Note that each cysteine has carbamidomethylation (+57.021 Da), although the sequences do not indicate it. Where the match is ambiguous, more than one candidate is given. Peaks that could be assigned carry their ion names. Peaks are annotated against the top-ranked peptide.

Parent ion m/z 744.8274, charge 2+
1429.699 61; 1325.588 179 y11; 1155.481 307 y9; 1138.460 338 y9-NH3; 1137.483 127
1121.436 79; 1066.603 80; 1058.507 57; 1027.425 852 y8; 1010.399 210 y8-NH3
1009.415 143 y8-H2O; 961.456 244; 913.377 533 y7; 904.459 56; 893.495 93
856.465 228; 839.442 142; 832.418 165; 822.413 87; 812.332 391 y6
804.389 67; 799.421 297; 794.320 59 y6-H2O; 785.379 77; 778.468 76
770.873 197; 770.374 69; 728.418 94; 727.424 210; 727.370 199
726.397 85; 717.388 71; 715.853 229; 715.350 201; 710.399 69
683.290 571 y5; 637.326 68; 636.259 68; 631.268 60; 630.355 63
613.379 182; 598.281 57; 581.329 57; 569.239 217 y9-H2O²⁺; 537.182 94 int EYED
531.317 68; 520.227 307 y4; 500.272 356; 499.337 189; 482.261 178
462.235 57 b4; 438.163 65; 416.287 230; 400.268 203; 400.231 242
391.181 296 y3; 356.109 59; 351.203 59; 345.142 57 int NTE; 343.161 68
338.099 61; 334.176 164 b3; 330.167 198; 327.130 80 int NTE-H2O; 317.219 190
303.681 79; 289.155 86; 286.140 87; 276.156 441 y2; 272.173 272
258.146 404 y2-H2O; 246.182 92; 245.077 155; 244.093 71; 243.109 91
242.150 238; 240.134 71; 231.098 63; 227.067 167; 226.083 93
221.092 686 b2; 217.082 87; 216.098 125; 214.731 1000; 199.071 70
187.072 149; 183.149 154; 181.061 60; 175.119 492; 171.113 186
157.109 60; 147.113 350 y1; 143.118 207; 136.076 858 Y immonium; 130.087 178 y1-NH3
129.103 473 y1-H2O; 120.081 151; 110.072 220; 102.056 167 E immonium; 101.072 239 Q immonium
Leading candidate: YGLQNTEYEDEK
Estimated confidence: firm
Molecular formula: C64H93N15O26 | Calculated monoisotopic mass: 1487.6416 Da | Error: -0.9 ppm | Backbone bonds with an ion: 11 of 11 | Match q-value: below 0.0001

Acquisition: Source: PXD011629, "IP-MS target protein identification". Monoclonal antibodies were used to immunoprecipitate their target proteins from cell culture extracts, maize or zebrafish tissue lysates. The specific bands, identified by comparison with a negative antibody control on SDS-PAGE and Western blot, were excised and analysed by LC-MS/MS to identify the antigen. Recorded for this sample: material: SDS-PAGE gel band of immunoprecipitate; treatment: immunoprecipitation with monoclonal antibody; extract: antibody pull-down, in-gel digest. Peptides were generated by digestion with trypsin. The data were collected using HCD fragmentation.